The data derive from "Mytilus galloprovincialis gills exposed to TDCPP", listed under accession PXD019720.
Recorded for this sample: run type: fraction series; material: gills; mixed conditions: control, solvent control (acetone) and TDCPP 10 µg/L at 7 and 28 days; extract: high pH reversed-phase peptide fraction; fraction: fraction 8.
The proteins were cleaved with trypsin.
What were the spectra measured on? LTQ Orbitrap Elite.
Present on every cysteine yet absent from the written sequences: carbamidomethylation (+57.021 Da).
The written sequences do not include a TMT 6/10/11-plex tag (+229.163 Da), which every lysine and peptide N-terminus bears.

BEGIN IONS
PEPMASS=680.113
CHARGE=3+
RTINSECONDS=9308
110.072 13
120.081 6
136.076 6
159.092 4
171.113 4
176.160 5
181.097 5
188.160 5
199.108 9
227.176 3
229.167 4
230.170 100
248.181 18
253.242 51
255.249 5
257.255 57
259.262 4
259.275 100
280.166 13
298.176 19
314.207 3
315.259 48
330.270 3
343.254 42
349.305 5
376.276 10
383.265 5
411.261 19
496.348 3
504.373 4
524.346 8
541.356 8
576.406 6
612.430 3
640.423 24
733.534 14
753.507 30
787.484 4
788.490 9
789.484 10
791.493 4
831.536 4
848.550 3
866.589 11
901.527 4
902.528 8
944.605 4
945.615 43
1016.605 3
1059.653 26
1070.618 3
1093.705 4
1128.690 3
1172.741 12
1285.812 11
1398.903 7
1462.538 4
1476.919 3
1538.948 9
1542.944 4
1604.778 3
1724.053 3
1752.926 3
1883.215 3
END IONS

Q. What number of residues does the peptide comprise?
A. Its length is 12 residues.

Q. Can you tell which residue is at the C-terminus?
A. Lysine (K)

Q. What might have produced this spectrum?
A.
- IPTVLLLNPDKK (very high, 99%)

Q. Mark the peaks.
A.
230.170 → intact tag
280.166 → int(PTV-H2O)
298.176 → int(PTV)
314.207 → int(TVL)
315.259 → a1
343.254 → b1
376.276 → y1
411.261 → int(PTVL)
524.346 → int(PTVLL)
541.356 → b3
612.430 → a4
640.423 → b4
733.534 → y2
753.507 → b5
791.493 → y10-NH3++
831.536 → y3-NH3
848.550 → y3
866.589 → b6
945.615 → y4
1059.653 → y5
1093.705 → b8
1172.741 → y6
1285.812 → y7
1398.903 → y8

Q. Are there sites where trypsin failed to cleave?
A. missed=1; after K11.

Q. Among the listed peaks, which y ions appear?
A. y1, y2, y3, y4, y5, y6, y7 and y8.

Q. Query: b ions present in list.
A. b1, b3, b4, b5, b6 and b8.

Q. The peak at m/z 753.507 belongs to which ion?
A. It is b5 at m/z 753.507: the first 5 residues (IPTVL), charge 1+.